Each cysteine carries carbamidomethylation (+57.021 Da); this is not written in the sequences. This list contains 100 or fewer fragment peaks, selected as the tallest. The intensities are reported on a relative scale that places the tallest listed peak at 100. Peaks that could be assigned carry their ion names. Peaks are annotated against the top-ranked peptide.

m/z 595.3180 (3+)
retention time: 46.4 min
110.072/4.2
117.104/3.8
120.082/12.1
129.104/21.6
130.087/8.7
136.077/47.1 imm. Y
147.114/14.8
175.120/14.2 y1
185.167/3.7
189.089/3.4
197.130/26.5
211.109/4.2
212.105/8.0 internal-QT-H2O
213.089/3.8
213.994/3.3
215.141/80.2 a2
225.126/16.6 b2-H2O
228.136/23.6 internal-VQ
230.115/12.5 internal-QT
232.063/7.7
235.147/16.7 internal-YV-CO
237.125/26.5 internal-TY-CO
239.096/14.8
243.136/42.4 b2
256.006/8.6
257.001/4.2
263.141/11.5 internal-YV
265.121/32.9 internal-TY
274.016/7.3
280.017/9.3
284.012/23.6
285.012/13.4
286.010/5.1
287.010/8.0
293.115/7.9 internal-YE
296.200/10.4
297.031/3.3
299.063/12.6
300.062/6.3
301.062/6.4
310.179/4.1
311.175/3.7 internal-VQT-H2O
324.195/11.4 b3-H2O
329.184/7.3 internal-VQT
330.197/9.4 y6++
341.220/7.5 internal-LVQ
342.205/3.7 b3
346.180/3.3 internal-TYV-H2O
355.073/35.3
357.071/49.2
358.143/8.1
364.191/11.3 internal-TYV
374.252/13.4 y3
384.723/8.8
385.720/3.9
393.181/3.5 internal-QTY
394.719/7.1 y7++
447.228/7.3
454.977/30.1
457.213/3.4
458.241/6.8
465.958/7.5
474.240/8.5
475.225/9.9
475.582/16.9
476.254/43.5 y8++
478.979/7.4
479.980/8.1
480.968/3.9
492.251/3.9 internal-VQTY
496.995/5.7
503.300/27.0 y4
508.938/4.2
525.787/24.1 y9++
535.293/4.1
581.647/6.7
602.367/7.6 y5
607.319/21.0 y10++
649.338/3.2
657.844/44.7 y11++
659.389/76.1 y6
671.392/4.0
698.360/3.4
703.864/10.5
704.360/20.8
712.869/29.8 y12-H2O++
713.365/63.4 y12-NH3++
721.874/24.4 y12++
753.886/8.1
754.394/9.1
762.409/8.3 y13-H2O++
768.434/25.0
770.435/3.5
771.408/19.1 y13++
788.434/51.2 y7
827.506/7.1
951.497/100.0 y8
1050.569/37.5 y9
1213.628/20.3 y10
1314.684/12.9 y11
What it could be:
  ELVQTYVYEGVEAKR | 99%
Modified residues: none
Formula: C80H126N20O26
Monoisotopic mass: 1782.9152 Da
Cleavages seen: 12 of 14
Protein: Fatty acid-binding protein, intestinal (FABP2, P12104)
Protein positions: 113-127
Species: Homo sapiens
Observed mass: 1782.932 Da

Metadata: Species sampled: Homo sapiens. Ion dissociation was performed by HCD.